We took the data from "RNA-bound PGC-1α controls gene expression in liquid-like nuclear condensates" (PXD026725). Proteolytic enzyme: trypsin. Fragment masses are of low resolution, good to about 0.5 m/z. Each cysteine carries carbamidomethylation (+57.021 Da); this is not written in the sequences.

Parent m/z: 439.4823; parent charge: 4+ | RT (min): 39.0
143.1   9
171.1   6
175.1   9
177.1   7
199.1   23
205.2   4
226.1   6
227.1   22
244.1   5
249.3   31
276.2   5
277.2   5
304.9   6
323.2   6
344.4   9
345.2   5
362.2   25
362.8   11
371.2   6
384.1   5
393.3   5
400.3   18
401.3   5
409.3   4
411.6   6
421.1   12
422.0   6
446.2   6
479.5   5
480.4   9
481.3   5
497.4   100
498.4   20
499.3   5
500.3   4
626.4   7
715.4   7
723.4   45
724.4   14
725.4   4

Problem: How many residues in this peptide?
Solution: Residues: 16.

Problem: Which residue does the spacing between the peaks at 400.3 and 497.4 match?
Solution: The spacing comes out at 97.1. That corresponds to proline (P), residue mass 97.1.

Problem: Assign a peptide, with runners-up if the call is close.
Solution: TDKTPDGFAVPEPPKR
Assignment confidence: 99%
Lower-ranked matches: none found

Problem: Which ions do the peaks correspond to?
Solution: {"497.4": "y4", "723.4": "y6", "249.3": "y4++", "362.2": "y6++", "199.1": "b2-H2O", "498.4": "y4 isotope", "400.3": "y3", "724.4": "y6 isotope", "175.1": "y1", "480.4": "y4-NH3", "626.4": "y5", "715.4": "b7", "446.2": "b4", "401.3": "y3 isotope"}

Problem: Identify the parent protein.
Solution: ATP-dependent RNA helicase DDX42 (Ddx42, Q810A7), residues 907 to 922.

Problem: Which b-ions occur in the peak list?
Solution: b4 and b7.